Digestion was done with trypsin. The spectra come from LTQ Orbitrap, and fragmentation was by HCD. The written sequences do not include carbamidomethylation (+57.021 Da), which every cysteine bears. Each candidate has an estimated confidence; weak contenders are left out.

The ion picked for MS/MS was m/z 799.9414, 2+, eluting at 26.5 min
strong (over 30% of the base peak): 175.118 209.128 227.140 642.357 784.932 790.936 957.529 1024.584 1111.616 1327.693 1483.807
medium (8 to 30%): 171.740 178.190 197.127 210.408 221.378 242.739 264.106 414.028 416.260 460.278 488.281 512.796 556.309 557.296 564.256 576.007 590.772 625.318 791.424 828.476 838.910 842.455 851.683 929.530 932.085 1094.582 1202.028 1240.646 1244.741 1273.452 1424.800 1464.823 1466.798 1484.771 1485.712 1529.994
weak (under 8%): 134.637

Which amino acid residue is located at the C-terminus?
The residue is arginine (R).

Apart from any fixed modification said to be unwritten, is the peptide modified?
Yes; dimethylation on the N-terminus, dimethylation on K2 and dimethylation on K7.

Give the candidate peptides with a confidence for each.
(+28.03)-SK(+28.03)SESPK(+28.03)EPEQLR
Match confidence: highly likely, 90%

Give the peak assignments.
mz,ion
175.118,y1
416.260,y3
460.278,a4
488.281,b4
512.796,y8^2+
556.309,y9^2+
557.296,b5-H2O
625.318,y5-NH3
642.357,y5
790.936,p-H2O^2+
791.424,p-NH3^2+
828.476,b7
929.530,a8
957.529,b8
1024.584,y8
1094.582,y9-NH3
1111.616,y9
1240.646,y10
1327.693,y11
1466.798,y12-NH3
1483.807,y12

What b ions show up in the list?
b4, b7 and b8.